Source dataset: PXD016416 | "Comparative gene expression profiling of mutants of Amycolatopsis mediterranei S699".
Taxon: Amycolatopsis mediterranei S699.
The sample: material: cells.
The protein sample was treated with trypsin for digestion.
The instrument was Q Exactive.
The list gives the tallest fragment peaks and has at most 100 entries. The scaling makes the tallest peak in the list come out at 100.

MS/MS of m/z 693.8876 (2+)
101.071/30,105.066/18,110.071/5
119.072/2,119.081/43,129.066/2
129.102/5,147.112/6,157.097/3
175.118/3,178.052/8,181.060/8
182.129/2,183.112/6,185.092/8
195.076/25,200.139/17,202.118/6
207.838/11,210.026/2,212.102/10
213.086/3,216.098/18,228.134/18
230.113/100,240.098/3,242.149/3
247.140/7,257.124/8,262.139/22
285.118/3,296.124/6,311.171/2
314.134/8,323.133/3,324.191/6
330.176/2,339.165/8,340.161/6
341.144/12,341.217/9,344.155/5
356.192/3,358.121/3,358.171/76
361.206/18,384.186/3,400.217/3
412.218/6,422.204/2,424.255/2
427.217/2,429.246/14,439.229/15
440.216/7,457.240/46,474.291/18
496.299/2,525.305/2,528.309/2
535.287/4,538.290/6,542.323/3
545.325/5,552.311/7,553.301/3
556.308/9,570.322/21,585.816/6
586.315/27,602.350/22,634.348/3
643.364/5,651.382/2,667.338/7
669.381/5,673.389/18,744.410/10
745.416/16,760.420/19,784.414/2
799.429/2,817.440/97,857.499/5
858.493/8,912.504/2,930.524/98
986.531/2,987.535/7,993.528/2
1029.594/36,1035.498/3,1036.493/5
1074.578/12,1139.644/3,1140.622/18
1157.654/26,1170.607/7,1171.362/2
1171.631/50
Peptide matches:
* TQQVLGSAGALVDK (confidence 0.90)
Modifications: none
Elemental formula: C59H103N17O21
Calculated monoisotopic mass: 1385.7514 Da
Intensity explained: 67%
Precursor neutral mass: 1385.761 Da
Peaks accounted for:
ion	m/z
b2	230.11
y10	930.52
y9	817.44
b3	358.17
b4	457.24
y11	1029.59
imm Q	101.07
y12	1157.65
y2	262.14
y6	602.35
b5	570.32
y8	760.42
y12-17	1140.62
int(GSA)	216.10
y3	361.21
int(QV)	228.13
y7	673.39
y4	474.29
int(QV-28)	200.14
b4-18	439.23
a4	429.25
b3-17	341.14
b2-18	212.10
int(QVL)	341.22
int(QQ)	257.12
b4-17	440.22
b5-18	552.31
b3-18	340.16
a2	202.12
y1	147.11
y1-18	129.10
y5	545.33
y13^2+	643.36
y13-18^2+	634.35
y12-18	1139.64
b5-17	553.30
y9-18^2+	400.22
b2-17	213.09
int(GAL)	242.15
int(QQV)	356.19
y9-18	799.43
a3	330.18
int(AG)	129.07
y10-18	912.50